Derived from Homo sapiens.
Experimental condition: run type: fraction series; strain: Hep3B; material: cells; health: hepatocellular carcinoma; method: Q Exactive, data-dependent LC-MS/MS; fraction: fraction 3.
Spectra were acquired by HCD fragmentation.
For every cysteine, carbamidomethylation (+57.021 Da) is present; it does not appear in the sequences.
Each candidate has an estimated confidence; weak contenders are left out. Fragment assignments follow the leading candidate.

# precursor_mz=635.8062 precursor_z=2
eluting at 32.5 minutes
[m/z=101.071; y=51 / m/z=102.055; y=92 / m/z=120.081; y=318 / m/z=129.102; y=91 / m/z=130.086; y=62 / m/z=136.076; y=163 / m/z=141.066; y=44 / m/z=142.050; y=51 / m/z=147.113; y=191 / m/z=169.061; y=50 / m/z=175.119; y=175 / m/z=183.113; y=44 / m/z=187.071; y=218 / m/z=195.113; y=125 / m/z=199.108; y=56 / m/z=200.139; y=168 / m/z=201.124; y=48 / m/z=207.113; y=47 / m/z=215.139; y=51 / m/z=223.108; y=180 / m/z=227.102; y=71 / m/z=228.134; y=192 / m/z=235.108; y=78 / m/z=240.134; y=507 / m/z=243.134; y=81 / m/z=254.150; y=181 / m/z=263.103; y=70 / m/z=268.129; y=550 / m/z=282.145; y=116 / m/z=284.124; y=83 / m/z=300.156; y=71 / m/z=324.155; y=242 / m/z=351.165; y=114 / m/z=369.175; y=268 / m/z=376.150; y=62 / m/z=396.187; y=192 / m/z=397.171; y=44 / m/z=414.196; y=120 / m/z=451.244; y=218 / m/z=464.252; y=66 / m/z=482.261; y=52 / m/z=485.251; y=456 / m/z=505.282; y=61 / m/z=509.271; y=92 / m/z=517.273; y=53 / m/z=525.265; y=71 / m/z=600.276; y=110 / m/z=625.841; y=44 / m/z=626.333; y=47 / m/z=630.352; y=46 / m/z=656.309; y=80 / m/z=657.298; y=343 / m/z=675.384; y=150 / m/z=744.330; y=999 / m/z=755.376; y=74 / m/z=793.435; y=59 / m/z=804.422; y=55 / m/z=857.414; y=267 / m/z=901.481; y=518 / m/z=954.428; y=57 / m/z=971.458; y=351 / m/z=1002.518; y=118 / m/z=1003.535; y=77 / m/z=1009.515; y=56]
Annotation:
175.119,y1 +R
485.251,y3 +FY
600.276,y4 +N(+0.98)
657.298,y5 +G
744.330,y6 +S
857.414,y7 +I
971.458,y8 +N
187.071,b2 +EG
300.156,b3 +I
414.196,b4 +N
954.428,y8-17
169.061,b2-18
282.145,b3-18
396.187,b4-18
397.171,b4-17
509.271,b5-18
102.055,a1
183.113,int(IS-18)
200.139,int(IN-28)
201.124,int(IS)
228.134,int(IN)
235.108,int(N(+0.98)F-28)
263.103,int(N(+0.98)F)
120.081,Imm-F
136.076,Imm-Y
Proposed peptide: EGINISGN(+0.98)FYR (confident, 99%)
Calculated monoisotopic mass: 1269.5990 Da
Error: -0.9 ppm
Intensity explained: 49%
Backbone bonds with an ion: 8 of 10
From protein: Large ribosomal subunit protein uL13 (RPL13A, P40429)
Protein positions: 39-49
Protein's organism: Homo sapiens
Observed mass: 1269.598 Da
Stretches of unproven order: E1-G2, F9-Y10